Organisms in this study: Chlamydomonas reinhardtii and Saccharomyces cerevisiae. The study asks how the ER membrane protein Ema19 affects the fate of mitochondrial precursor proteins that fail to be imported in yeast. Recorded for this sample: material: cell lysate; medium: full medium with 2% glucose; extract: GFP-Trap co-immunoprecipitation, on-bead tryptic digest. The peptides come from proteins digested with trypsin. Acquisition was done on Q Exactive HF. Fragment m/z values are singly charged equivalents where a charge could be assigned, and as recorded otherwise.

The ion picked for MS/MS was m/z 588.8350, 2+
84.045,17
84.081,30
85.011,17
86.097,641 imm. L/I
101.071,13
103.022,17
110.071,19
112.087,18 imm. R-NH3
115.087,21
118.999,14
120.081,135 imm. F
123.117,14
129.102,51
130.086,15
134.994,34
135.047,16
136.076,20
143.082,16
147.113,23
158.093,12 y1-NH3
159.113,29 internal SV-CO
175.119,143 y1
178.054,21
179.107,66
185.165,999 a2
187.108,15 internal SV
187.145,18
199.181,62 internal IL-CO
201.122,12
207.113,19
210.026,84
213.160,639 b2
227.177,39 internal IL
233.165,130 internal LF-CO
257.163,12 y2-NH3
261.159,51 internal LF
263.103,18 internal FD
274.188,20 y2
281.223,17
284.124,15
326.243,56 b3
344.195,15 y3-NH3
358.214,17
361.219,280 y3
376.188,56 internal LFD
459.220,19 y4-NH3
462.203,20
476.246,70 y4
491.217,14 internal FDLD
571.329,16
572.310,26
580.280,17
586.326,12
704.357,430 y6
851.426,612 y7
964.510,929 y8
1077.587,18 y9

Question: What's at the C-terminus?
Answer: R (arginine).

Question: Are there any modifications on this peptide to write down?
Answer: None to report.

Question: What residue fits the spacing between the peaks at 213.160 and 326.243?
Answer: Observed difference: 113.083. Matching residue: leucine or isoleucine (L/I). Residue mass: 113.084.

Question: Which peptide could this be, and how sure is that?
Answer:
1. VILFDLDSVR: 0.99

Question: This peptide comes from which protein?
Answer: Glycogen [starch] synthase isoform 2 (GSY2, P27472, Saccharomyces cerevisiae), residues 103 to 112.

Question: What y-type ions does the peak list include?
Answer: y1, y2, y3, y4, y6, y7, y8 and y9.

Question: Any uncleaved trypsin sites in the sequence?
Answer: No site was missed.

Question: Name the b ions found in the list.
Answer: b2 and b3.